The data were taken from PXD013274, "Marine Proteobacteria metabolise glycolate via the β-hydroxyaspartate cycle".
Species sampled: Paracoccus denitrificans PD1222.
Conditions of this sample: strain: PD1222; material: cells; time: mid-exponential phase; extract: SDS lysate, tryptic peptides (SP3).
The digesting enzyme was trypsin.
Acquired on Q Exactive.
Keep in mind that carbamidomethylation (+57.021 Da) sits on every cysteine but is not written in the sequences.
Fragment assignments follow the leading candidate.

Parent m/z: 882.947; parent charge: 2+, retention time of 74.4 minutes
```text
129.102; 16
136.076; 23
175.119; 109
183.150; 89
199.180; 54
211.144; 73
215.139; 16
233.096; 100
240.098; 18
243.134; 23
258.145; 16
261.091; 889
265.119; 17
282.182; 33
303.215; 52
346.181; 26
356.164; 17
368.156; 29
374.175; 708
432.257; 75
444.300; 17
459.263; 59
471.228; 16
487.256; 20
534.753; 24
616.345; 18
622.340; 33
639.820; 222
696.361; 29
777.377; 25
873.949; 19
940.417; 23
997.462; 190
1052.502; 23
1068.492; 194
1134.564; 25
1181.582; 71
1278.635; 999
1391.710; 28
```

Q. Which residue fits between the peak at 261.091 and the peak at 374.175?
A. The peaks are 113.084 apart, matching leucine or isoleucine (L/I) with residue mass 113.084.

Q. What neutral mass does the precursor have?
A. Subtract 1.00728 from the m/z and multiply the result by 2: 1763.879 Da.

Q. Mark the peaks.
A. immonium Y = 136.076 | y1 = 175.119 | internal IP-CO = 183.150 | internal IP = 211.144 | internal EI-CO = 215.139 | a2 = 233.096 | internal EI = 243.134 | internal EK = 258.145 | b2 = 261.091 | internal YT = 265.119 | internal PLA = 282.182 | y2 = 303.215 | a3 = 346.181 | b3-H2O = 356.164 | b3 = 374.175 | y3 = 432.257 | a4 = 459.263 | b4 = 487.256 | y9²⁺ = 534.753 | y11²⁺ = 639.820 | y12²⁺ = 696.361 | y6 = 777.377 | precursor-H2O²⁺ = 873.949 | y8 = 997.462 | y9 = 1068.492 | y10 = 1181.582 | y11 = 1278.635 | y12 = 1391.710

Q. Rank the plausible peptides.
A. MEIIPLAGYTEDEKR, 99%